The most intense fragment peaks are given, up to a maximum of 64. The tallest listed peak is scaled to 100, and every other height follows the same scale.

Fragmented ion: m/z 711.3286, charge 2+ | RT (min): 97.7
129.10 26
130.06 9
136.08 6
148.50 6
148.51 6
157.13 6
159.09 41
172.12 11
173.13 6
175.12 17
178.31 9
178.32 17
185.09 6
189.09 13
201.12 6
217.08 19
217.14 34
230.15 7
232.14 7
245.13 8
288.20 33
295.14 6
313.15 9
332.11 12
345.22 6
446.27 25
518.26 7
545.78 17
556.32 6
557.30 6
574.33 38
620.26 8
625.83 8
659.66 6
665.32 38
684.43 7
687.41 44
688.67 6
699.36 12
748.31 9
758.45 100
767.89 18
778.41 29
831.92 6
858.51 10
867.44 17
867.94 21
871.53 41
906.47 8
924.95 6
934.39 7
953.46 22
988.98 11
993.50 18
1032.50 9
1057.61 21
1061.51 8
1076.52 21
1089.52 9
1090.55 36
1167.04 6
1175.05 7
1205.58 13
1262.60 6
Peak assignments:
175.12 y1 +R
288.20 y2 +I
518.26 y4 +DD
665.32 y5 +F
778.41 y6 +I
906.47 y7 +Q
993.50 y8 +S
1090.55 y9 +P
545.78 y9++
1205.58 y10 +D
217.08 b2 +SE
332.11 b3 +D
189.09 a2
295.14 internal PSQ-H2O
313.15 internal PSQ
Match: SEDPSQIFDDIR - 99%
Modified residues: none | Monoisotopic mass: 1420.6470 Da | Matched intensity: 27% | Backbone bonds with an ion: 9 of 11 | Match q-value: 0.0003 | Neutral mass: 1420.643 Da

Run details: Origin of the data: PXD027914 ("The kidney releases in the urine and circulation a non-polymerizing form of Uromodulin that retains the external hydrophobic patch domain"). Enzyme: trypsin. Fragmentation mode: HCD.